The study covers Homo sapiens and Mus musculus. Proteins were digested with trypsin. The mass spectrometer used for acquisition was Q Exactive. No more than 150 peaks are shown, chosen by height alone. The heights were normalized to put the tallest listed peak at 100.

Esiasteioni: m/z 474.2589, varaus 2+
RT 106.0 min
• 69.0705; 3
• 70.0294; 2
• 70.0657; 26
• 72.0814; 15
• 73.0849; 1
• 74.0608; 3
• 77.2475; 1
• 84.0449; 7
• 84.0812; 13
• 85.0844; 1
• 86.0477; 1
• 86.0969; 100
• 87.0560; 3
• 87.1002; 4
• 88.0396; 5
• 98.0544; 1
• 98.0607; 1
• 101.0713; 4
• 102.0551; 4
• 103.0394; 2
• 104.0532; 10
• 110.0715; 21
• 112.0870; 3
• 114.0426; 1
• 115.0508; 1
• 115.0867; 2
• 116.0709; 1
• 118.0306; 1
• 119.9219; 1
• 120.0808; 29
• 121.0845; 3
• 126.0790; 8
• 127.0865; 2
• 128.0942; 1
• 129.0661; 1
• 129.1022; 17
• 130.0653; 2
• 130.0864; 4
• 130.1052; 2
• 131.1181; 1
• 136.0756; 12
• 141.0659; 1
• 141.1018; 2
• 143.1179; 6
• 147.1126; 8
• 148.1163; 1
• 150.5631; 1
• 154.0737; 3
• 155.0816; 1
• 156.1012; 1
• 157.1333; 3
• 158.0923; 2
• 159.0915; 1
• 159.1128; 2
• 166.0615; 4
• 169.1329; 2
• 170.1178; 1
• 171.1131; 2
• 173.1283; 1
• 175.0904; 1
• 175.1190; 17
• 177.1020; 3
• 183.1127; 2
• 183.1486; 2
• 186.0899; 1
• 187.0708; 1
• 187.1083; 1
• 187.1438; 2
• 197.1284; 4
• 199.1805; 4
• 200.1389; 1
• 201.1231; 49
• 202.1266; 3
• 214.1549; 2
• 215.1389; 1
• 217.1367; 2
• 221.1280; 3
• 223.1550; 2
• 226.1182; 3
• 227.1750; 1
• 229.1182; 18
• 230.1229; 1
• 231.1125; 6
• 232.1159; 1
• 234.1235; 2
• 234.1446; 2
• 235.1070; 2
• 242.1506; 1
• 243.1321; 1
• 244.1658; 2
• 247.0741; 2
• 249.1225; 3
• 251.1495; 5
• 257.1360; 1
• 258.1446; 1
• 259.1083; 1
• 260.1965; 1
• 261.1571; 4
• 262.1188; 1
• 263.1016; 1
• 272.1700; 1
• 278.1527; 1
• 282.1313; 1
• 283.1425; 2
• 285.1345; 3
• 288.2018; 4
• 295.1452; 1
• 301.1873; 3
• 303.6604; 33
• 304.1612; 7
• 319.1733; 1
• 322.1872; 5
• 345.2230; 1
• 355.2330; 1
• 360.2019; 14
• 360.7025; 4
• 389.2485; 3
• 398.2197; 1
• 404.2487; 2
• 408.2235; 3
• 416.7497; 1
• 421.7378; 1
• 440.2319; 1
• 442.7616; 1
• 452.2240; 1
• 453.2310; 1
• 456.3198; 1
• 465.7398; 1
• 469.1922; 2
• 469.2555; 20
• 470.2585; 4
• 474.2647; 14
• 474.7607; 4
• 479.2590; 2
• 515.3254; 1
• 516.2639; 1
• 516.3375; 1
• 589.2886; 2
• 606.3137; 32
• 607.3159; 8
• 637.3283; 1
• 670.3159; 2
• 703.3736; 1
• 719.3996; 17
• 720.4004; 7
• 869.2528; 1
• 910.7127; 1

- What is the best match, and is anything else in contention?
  {"DIIHFFR": 0.99}

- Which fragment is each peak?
  imm. L/I (86.0969), a2 (201.1231), y4^2 (303.6604), y4 (606.3137), imm. F (120.0808), imm. H (110.0715), y3 (469.2555), b2 (229.1182), y5 (719.3996), y1 (175.1190), y5^2 (360.2019), y4 M+1 (607.3159), y4^2 M+1 (304.1612), y5 M+1 (720.4004), IH internal (251.1495), y2 (322.1872), a1 (88.0396), y3 M+1 (470.2585), y5^2 M+1 (360.7025), II-CO internal (199.1805), imm. L/I M+1 (87.1002), HF internal (285.1345), a2 M+1 (202.1266), imm. R-NH3 (112.0870), imm. F M+1 (121.0845), y1-NH3 (158.0923), IH-CO internal (223.1550), b4 (479.2590), y4-NH3 (589.2886), y3-NH3 (452.2240), y4-NH3^2 (295.1452), II internal (227.1750), b2 M+1 (230.1229), p-NH3^2 (465.7398), IHF internal (398.2197), y3-NH3 M+1 (453.2310)

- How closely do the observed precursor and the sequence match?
  The error is +0.8 ppm, given a calculated m/z of 474.2585.

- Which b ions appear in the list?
  b2 and b4.